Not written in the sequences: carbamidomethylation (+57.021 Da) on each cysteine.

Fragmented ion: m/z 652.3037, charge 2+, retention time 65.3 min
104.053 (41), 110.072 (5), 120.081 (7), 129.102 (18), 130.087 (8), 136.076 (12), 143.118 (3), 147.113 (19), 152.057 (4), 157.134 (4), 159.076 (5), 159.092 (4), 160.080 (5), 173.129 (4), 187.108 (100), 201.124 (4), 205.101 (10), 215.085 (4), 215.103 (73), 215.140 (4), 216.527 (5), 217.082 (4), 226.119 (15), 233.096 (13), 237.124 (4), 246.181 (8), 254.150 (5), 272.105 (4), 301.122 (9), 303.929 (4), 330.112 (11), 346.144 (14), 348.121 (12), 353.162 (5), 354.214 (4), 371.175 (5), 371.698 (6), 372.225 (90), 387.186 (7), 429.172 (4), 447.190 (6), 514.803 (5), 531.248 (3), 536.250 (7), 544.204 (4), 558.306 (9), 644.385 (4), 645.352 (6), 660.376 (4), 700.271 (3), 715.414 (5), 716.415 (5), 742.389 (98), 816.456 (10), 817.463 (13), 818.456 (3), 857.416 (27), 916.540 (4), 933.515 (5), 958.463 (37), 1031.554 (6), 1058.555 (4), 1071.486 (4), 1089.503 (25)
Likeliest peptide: DVMTDPSWPQK
Conf.: 0.99
Modifications: none; Molecular formula: C57H86N14O19S; Calculated mass: 1302.5914 Da; Precursor mass error: +1.1 ppm; Matched intensity: 78%; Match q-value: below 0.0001; From protein: Collagen alpha-1(XV) chain (Col15a1, O35206); Position in protein: 1290-1300; Species: Mus musculus; Neutral mass: 1302.593 Da
Identified fragments:
m/z 147.11: y1
m/z 372.23: y3
m/z 558.31: y4
m/z 742.39: y6
m/z 371.70: y6²⁺
m/z 857.42: y7
m/z 958.46: y8
m/z 1089.50: y9
m/z 215.10: b2
m/z 346.14: b3
m/z 447.19: b4
m/z 129.10: y1-H2O
m/z 130.09: y1-NH3
m/z 354.21: y3-H2O
m/z 1071.49: y9-H2O
m/z 536.25: y9-H2O²⁺
m/z 544.20: b5-H2O
m/z 187.11: a2
m/z 205.10: internal-MT-CO
m/z 215.09: internal-MT-H2O
m/z 217.08: internal-TD
m/z 226.12: internal-PQ
m/z 233.10: internal-MT
m/z 330.11: internal-MTD-H2O
m/z 348.12: internal-MTD
m/z 353.16: internal-PSW-H2O
m/z 371.18: internal-PSW
m/z 104.05: immonium M
m/z 159.09: immonium W

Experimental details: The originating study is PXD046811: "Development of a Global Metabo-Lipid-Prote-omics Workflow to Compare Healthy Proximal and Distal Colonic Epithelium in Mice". Taxonomy: Mus musculus. Sample conditions: genotype: wild type; health: healthy. The proteins had been digested by trypsin. The peptide ions were fragmented by HCD; the mass spectrometer was Q Exactive HF-X.